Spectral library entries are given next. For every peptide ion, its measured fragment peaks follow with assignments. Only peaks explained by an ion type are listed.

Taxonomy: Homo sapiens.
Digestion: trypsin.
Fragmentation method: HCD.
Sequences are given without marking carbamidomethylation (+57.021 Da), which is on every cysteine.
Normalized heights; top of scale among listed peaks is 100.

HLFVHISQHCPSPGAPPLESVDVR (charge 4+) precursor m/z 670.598
• [101.072,4] imm(Q)
• [110.072,42] imm(H)
• [120.081,7] imm(F)
• [129.066,6] int(GA)
• [155.082,6] int(PG)
• [158.093,4] y1-NH3
• [175.119,14] y1
• [223.156,12] a2
• [226.119,14] int(PGA)
• [251.151,23] b2
• [274.188,100] y2
• [308.197,7] int(PPL)
• [398.220,5] b3
• [410.203,6] int(PSPGA)
• [437.240,5] int(PPLE)
• [457.752,4] y8(2+)
• [497.288,13] b4
• [506.277,27] y9(2+)
• [575.315,24] y5
• [589.290,4] b16(3+)
• [634.346,6] b5
• [641.316,5] int(PLESVD)
• [704.359,35] y6
• [722.353,4] b12(2+)
• [799.388,6] b14(2+)
• [817.441,18] y7
• [834.910,19] b15(2+)
• [835.411,31] b15(2+)+i
• [914.497,83] y8
• [1011.548,29] y9
• [1236.653,4] y12
Confidence: 0.99

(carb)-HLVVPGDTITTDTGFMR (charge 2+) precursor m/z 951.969
• [181.071,17] b1
• [213.159,1] int(LV)
• [266.160,2] a2
• [294.155,42] b2
• [365.229,5] a3
• [393.223,57] b3
• [464.297,3] a4
• [492.292,26] b4
• [611.295,10] y5
• [706.325,3] y13(2+)
• [755.862,2] y14(2+)
• [827.367,1] y7
• [928.415,3] y8
• [943.464,2] precursor-NH3(2+)
• [1041.504,1] y9
• [1142.548,7] y10
• [1257.584,1] y11
• [1314.598,4] y12
• [1393.642,2] y13-H2O
• [1394.639,2] y13-H2O+i
• [1411.649,100] y13
• [1510.717,19] y14
• [1609.789,11] y15
• [1722.872,4] y16
Confidence: 0.99